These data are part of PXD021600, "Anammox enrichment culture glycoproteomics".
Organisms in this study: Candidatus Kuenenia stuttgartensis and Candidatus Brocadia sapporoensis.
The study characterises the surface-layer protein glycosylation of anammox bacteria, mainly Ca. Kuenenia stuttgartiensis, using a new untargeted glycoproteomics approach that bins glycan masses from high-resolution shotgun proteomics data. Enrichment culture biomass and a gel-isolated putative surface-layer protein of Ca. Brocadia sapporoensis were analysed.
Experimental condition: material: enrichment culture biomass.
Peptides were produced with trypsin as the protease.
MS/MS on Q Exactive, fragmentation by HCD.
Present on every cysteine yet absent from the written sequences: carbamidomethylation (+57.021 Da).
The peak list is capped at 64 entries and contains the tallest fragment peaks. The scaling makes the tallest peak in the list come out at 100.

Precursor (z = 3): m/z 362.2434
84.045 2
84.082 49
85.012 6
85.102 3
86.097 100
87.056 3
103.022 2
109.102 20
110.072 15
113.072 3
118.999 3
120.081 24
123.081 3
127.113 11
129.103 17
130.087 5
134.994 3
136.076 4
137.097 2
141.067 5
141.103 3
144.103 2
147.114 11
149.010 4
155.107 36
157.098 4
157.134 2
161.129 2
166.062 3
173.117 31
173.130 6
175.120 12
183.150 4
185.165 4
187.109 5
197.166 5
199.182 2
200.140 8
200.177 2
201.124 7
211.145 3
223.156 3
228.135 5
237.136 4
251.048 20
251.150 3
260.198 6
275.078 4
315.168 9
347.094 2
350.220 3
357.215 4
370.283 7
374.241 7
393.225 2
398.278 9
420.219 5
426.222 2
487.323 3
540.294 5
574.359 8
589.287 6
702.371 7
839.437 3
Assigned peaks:
84.08: immonium K-17
86.10: immonium L/I
87.06: immonium N
129.10: y1-18
130.09: y1-17
147.11: y1
200.18: a2
211.15: b2-17
260.20: y2
315.17: internal SIN
357.22: y3-17
370.28: a4
374.24: y3
398.28: b4
487.32: y4
574.36: y5
Suggested sequence: KVGILSINIK
Confidence in the match: firm
Calculated mass: 1083.7016 Da; Share of listed intensity explained: 43%; Backbone bonds with an ion: 6 of 9; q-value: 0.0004; From protein: cysteine desulfurase (csdB, Q1Q0I8); Species: Kuenenia stuttgartiensis; Observed mass: 1083.708 Da; Stretches of unproven order: K1-I4